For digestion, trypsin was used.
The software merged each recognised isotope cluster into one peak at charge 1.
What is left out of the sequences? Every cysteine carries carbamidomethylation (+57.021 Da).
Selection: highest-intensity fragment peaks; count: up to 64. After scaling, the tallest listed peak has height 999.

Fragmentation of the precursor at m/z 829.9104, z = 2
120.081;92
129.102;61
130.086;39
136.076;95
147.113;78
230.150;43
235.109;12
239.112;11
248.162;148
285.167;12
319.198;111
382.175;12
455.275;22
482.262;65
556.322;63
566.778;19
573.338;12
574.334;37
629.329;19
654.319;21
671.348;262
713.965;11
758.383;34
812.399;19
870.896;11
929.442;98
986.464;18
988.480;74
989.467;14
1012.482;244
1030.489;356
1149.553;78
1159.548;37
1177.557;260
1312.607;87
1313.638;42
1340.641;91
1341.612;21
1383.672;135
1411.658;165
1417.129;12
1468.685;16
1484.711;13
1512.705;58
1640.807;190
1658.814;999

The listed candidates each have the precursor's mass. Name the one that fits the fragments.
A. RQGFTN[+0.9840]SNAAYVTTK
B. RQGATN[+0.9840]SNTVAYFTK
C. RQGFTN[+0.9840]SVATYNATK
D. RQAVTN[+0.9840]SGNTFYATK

Chosen: D (RQAVTN[+0.9840]SGNTFYATK).

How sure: very strong
Peak assignments: y1 = 147.11; y2 = 248.16; y3 = 319.20; y4 = 482.26; y5 = 629.33; y9 = 988.48; b2 = 285.17; b4 = 455.28; b5 = 556.32; b6 = 671.35; b7 = 758.38; b9 = 929.44; b10 = 1030.49; b11 = 1177.56; b12 = 1340.64; b13 = 1411.66; b14 = 1512.71; y1-H2O = 129.10; y1-NH3 = 130.09; y2-H2O = 230.15; y14-H2O = 1484.71; b6-NH3 = 654.32; b10-H2O = 1012.48; b11-H2O = 1159.55; a13 = 1383.67; p = 1658.81; int. YA = 235.11; int. FYA = 382.18; imm(F) = 120.08; imm(Y) = 136.08